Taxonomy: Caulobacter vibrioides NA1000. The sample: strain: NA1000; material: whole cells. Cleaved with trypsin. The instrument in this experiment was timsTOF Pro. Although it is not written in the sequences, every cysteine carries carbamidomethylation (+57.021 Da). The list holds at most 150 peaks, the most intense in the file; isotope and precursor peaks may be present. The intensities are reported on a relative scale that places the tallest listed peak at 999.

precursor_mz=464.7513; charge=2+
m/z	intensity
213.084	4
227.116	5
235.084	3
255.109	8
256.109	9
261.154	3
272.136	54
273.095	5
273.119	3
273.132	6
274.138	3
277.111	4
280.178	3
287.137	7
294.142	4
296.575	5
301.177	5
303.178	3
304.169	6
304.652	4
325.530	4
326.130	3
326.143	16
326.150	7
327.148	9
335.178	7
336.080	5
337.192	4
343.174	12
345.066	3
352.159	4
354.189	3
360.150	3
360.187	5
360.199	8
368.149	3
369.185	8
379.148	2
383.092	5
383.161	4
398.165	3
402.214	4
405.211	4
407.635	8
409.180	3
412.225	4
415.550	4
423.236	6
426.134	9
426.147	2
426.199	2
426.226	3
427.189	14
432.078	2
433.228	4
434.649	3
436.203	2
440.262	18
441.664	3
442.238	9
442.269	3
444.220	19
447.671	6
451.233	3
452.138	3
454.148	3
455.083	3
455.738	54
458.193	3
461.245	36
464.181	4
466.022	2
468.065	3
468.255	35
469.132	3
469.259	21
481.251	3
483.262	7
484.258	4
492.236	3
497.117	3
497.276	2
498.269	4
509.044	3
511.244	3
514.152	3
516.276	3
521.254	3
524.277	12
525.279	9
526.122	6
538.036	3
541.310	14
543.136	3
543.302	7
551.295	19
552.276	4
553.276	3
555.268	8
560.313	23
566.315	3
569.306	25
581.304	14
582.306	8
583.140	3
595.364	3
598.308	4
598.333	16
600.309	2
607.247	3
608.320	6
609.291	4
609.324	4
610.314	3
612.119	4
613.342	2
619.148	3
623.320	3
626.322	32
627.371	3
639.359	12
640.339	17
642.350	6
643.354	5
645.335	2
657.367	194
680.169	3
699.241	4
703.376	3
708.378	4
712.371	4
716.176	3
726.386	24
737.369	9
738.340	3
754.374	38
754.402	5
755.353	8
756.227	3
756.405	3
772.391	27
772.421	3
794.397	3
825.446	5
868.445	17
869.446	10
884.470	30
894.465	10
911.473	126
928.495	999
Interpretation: RDPVTGQR - confident
Mods: none
Chemical formula: C37H65N15O13
Calculated monoisotopic mass: 927.4886 Da
Precursor error: -0.6 ppm
Share of listed intensity explained: 69%
Taxon: Caulobacter vibrioides
Order not shown by the fragments: none
What each peak is: 303.178 [y2]; 360.199 [y3]; 461.245 [y4]; 560.313 [y5]; 657.367 [y6]; 772.391 [y7]; 272.136 [b2]; 369.185 [b3]; 468.255 [b4]; 569.306 [b5]; 626.322 [b6]; 754.374 [b7]; 343.174 [y3-NH3]; 444.220 [y4-NH3]; 639.359 [y6-H2O]; 640.339 [y6-NH3]; 255.109 [b2-NH3]; 352.159 [b3-NH3]; 451.233 [b4-NH3]; 551.295 [b5-H2O]; 552.276 [b5-NH3]; 608.320 [b6-H2O]; 609.291 [b6-NH3]; 440.262 [a4]; 541.310 [a5]; 598.333 [a6]; 726.386 [a7]; 928.495 [precursor]; 469.259 [b4 isotope]; 553.276 [b5-NH3 isotope]; 609.324 [b6-H2O isotope]